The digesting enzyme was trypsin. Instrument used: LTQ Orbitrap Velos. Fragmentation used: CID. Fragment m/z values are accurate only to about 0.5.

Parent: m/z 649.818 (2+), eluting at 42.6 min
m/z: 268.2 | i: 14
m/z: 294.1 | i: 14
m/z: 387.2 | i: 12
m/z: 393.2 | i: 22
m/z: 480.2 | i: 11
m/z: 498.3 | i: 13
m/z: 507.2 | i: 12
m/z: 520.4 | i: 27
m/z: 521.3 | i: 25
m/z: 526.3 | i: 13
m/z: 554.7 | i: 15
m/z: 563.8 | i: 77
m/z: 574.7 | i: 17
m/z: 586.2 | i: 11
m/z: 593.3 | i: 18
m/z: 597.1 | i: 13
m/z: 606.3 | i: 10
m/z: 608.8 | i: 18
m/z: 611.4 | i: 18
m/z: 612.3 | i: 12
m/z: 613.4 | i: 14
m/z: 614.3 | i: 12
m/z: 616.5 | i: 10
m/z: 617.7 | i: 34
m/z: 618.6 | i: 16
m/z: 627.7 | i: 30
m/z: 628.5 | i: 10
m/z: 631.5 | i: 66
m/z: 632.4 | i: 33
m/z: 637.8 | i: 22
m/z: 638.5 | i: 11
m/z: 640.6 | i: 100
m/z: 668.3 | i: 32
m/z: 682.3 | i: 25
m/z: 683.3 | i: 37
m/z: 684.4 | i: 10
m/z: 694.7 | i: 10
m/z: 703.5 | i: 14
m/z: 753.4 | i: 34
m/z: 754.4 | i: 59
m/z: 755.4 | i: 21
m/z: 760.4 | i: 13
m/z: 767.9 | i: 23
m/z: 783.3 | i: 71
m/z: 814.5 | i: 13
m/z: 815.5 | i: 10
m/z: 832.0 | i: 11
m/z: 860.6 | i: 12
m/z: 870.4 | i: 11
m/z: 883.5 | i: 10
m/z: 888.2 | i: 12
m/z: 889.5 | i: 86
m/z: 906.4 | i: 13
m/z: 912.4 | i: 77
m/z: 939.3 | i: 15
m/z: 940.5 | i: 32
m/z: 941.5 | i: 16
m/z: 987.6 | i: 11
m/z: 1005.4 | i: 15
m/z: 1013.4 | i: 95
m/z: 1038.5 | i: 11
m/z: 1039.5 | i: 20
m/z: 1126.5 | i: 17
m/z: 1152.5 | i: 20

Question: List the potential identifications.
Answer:
1) ATITEDFQVM[Oxidation]K: 99%

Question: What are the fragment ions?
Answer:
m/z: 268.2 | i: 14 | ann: b3-H2O
m/z: 294.1 | i: 14 | ann: y2
m/z: 387.2 | i: 12 | ann: b4
m/z: 393.2 | i: 22 | ann: y3
m/z: 480.2 | i: 11 | ann: ?
m/z: 498.3 | i: 13 | ann: b5-H2O
m/z: 507.2 | i: 12 | ann: y8(2+)
m/z: 520.4 | i: 27 | ann: ?
m/z: 521.3 | i: 25 | ann: y4
m/z: 526.3 | i: 13 | ann: ?
m/z: 554.7 | i: 15 | ann: ?
m/z: 563.8 | i: 77 | ann: y9(2+)
m/z: 574.7 | i: 17 | ann: ?
m/z: 586.2 | i: 11 | ann: ?
m/z: 593.3 | i: 18 | ann: ?
m/z: 597.1 | i: 13 | ann: ?
m/z: 606.3 | i: 10 | ann: ?
m/z: 608.8 | i: 18 | ann: ?
m/z: 611.4 | i: 18 | ann: ?
m/z: 612.3 | i: 12 | ann: ?
m/z: 613.4 | i: 14 | ann: ?
m/z: 614.3 | i: 12 | ann: ?
m/z: 616.5 | i: 10 | ann: ?
m/z: 617.7 | i: 34 | ann: ?
m/z: 618.6 | i: 16 | ann: ?
m/z: 627.7 | i: 30 | ann: ?
m/z: 628.5 | i: 10 | ann: ?
m/z: 631.5 | i: 66 | ann: ?
m/z: 632.4 | i: 33 | ann: ?
m/z: 637.8 | i: 22 | ann: ?
m/z: 638.5 | i: 11 | ann: ?
m/z: 640.6 | i: 100 | ann: precursor-H2O(2+)
m/z: 668.3 | i: 32 | ann: y5
m/z: 682.3 | i: 25 | ann: ?
m/z: 683.3 | i: 37 | ann: ?
m/z: 684.4 | i: 10 | ann: ?
m/z: 694.7 | i: 10 | ann: ?
m/z: 703.5 | i: 14 | ann: ?
m/z: 753.4 | i: 34 | ann: ?
m/z: 754.4 | i: 59 | ann: ?
m/z: 755.4 | i: 21 | ann: ?
m/z: 760.4 | i: 13 | ann: b7-H2O
m/z: 767.9 | i: 23 | ann: ?
m/z: 783.3 | i: 71 | ann: y6
m/z: 814.5 | i: 13 | ann: ?
m/z: 815.5 | i: 10 | ann: ?
m/z: 832.0 | i: 11 | ann: ?
m/z: 860.6 | i: 12 | ann: ?
m/z: 870.4 | i: 11 | ann: ?
m/z: 883.5 | i: 10 | ann: ?
m/z: 888.2 | i: 12 | ann: ?
m/z: 889.5 | i: 86 | ann: ?
m/z: 906.4 | i: 13 | ann: b8
m/z: 912.4 | i: 77 | ann: y7
m/z: 939.3 | i: 15 | ann: ?
m/z: 940.5 | i: 32 | ann: ?
m/z: 941.5 | i: 16 | ann: ?
m/z: 987.6 | i: 11 | ann: b9-H2O
m/z: 1005.4 | i: 15 | ann: b9
m/z: 1013.4 | i: 95 | ann: y8
m/z: 1038.5 | i: 11 | ann: ?
m/z: 1039.5 | i: 20 | ann: ?
m/z: 1126.5 | i: 17 | ann: y9
m/z: 1152.5 | i: 20 | ann: b10

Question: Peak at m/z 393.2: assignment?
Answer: The ion y3 gives the peak at m/z 393.2; it corresponds to the last 3 residues (VMK), charge 1+.

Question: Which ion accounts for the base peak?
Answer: The m/z 640.6 peak is precursor-H2O(2+), meaning the whole peptide after loss of water.

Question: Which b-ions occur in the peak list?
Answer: b4, b8, b9 and b10.